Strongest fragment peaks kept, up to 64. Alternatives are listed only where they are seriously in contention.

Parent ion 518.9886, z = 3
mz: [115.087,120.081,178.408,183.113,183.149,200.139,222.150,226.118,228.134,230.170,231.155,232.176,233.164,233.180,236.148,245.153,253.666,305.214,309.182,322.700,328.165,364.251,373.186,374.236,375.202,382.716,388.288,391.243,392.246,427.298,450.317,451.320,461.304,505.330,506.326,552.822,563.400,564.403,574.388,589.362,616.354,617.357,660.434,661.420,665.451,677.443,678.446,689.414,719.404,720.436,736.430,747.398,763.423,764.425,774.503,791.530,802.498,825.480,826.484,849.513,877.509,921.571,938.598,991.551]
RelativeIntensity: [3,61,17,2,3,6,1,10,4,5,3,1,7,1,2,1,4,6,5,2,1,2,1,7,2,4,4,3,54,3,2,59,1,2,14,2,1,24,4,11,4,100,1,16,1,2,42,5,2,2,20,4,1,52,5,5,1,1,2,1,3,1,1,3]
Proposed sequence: [TMTpro]-SPQFINLK[TMTpro]
Certainty: 0.99
Not ruled out: none in contention
Formula: C60[13C]14H121N13[15N]4O18 | Mass error: +0.8 ppm | Explained intensity: 80% | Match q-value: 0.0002 | Protein match: PHD finger protein 3 (PHF3, Q92576) | Neutral mass: 1553.944 Da | Residues whose order the peaks leave open: P2-Q3
Peaks accounted for: imm F at 120.081 | IN-CO internal at 200.139 | PQ internal at 226.118 | IN internal at 228.134 | cleaved tag at 305.214 | a(1) at 364.251 | PQF internal at 373.186 | FIN internal at 375.202 | b(1) at 392.246 | y(1) at 451.320 | a(2) at 461.304 | y(2) at 564.403 | a(3) at 589.362 | b(3) at 617.357 | y(3)-H2O at 660.434 | y(3)-NH3 at 661.420 | y(3) at 678.446 | a(4) at 736.430 | b(4)-NH3 at 747.398 | b(4) at 764.425 | y(4)-NH3 at 774.503 | y(4) at 791.530 | a(5) at 849.513 | b(5) at 877.509 | y(5)-NH3 at 921.571 | y(5) at 938.598 | b(6) at 991.551

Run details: Organism of origin: Homo sapiens. The peptides come from proteins digested with trypsin. The instrument was Orbitrap Fusion Lumos, and the fragmentation method was HCD.